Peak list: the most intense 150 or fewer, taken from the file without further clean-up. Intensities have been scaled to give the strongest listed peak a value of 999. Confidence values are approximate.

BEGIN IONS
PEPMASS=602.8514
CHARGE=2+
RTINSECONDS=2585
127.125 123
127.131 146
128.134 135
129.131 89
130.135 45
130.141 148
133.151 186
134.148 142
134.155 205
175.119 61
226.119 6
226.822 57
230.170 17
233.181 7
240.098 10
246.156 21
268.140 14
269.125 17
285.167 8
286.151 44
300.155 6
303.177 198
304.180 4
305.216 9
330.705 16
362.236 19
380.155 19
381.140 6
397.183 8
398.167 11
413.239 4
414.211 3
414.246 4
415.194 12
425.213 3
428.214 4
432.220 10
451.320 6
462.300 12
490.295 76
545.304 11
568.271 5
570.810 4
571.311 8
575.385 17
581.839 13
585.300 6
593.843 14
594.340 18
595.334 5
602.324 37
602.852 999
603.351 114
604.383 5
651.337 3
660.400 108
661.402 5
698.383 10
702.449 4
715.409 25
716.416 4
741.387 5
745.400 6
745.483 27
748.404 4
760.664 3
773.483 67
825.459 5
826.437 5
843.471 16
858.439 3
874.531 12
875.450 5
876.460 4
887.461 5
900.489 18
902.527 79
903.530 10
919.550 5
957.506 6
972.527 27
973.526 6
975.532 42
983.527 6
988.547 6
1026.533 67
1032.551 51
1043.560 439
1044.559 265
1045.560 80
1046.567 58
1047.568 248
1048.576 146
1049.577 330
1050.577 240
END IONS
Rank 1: [TMTpro]-GQIGLEQR
Est. probability: 99%
Chemical formula: C45[13C]7H90N14[15N]2O16 | Monoisotopic mass: 1203.6896 Da | Matched intensity: 57% | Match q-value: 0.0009
Fragment ions: y(1) = 175.119 | y(2) = 303.177 | y(3) = 432.220 | y(4) = 545.304 | y(6) = 715.409 | y(7) = 843.471 | b(1) = 362.236 | b(2) = 490.295 | b(4) = 660.400 | b(5) = 773.483 | b(6) = 902.527 | y(2)-H2O = 285.167 | y(2)-NH3 = 286.151 | y(3)-H2O = 414.211 | y(3)-NH3 = 415.194 | y(5)-NH3 = 585.300 | y(6)-NH3 = 698.383 | y(7)-H2O = 825.459 | y(7)-NH3 = 826.437 | a(2) = 462.300 | a(3) = 575.385 | a(6) = 874.531 | p-H2O++ = 593.843 | p-NH3++ = 594.340 | p++ = 602.852 | internal-GLE = 300.155 | internal-IGLE = 413.239 | internal-GLEQ = 428.214 | tag ion = 305.216 | reporter = 127.125 | reporter = 127.131 | reporter = 128.134 | reporter = 129.131 | reporter = 130.135 | reporter = 130.141 | reporter = 133.151 | reporter = 134.148 | reporter = 134.155 | y(2) isotope = 304.180 | p++ isotope = 603.351 | b(4) isotope = 661.402 | y(6) isotope = 716.416 | b(6) isotope = 903.530

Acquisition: For digestion, trypsin was used. For these measurements the instrument was Orbitrap Fusion Lumos.